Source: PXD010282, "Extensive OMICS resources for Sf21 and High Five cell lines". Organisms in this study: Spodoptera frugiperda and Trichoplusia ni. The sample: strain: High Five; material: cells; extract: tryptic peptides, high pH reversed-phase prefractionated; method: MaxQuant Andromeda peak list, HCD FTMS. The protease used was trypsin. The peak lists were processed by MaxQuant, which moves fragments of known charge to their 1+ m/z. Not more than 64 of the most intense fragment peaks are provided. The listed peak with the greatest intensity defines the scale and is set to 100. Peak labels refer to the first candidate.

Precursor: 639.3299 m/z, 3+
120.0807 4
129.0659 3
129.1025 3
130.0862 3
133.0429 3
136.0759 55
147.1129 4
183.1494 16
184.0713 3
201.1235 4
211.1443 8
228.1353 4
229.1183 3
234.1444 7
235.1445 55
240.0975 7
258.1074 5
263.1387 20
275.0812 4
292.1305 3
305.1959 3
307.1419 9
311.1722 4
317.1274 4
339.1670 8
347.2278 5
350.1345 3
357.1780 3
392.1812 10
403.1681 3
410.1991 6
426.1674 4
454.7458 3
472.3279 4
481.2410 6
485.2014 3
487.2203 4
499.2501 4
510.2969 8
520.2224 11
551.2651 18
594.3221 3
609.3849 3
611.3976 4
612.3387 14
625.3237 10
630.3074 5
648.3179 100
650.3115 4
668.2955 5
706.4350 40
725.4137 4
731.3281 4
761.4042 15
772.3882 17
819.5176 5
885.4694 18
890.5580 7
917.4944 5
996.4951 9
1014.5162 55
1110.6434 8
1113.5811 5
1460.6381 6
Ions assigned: 648.3179 is y_5 | 885.4694 is y_16-NH3++ | 551.2651 is y_4 | 761.4042 is y_6 | 612.3387 is b_6 | 307.1419 is y_2 | 339.1670 is b_3-H2O | 240.0975 is b_2-H2O | 481.2410 is b_5-H2O | 410.1991 is b_4-H2O | 917.4944 is y_8 | 258.1074 is b_2 | 499.2501 is b_5 | 120.0807 is F immonium | 725.4137 is b_7 | 317.1274 is internal C(cam)GV | 147.1129 is y_1 | 130.0862 is y_1-NH3 | 594.3221 is b_6-H2O | 357.1780 is b_3 | 129.1025 is y_1-H2O | 133.0429 is C(cam) immonium
Suggested sequence: EQVAALINC(cam)GVIPPFC(cam)K (confidence 99%)
Precursor error: -0.9 ppm
Bond coverage: 11 of 16
Precursor neutral mass: 1914.968 Da